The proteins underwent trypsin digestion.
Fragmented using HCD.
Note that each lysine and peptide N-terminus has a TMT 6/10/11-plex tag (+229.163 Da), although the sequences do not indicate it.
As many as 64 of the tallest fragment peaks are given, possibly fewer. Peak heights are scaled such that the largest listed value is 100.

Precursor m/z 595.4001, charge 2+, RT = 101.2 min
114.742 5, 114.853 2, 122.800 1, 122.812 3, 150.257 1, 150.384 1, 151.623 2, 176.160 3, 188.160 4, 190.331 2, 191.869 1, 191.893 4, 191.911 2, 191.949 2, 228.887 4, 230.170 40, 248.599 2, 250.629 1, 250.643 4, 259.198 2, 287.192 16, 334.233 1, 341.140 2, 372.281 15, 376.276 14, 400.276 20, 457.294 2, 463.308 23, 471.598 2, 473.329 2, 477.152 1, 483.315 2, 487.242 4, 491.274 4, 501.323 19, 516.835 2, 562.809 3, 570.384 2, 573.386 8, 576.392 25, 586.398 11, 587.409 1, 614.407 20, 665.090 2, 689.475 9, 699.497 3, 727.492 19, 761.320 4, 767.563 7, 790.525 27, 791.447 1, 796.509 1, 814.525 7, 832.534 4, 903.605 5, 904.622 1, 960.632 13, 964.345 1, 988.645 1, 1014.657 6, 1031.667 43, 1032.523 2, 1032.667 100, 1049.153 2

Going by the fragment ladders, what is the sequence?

The precursor's neutral mass is 1188.786 Da, given m/z 595.4001 and charge 2+.

From a start of water plus a proton (19.018), the y ions read from the C-terminal end:
y1 376.276: +357.258 = K(+229.16)
y2 463.308: +87.032 = S
y3 576.392: +113.084 = L/I
y4 689.475: +113.083 = L/I
y5 790.525: +101.050 = T
y6 903.605: +113.080 = L/I
Taking the last y ion from MH+ leaves 286.19 = G with the terminal +229.16

b ions, from the N-terminus, starting at a proton (1.007):
b1 287.192: +286.185 = G with the terminal +229.16
b2 400.276: +113.084 = L/I
b3 501.323: +101.047 = T
b4 614.407: +113.084 = L/I
b5 727.492: +113.085 = L/I
b6 814.525: +87.033 = S
Last b ion to whole peptide (MH+, less water): 357.26 = K(+229.16)

The matching peptide is GITILSK; 1188.785 Da is its calculated mass. The steps do not tell L from I, so the letters chosen there are not shown by the ladders.

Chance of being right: 99%
Peak assignments:
y1	376.276
y2	463.308
y3	576.392
y4	689.475
y5	790.525
y6	903.605
b1	287.192
b2	400.276
b3	501.323
b4	614.407
b5	727.492
b6	814.525
b3-H2O	483.315
b6-H2O	796.509
a1	259.198
a2	372.281
a3	473.329
a5	699.497
p-H2O++	586.398
cleaved tag	230.170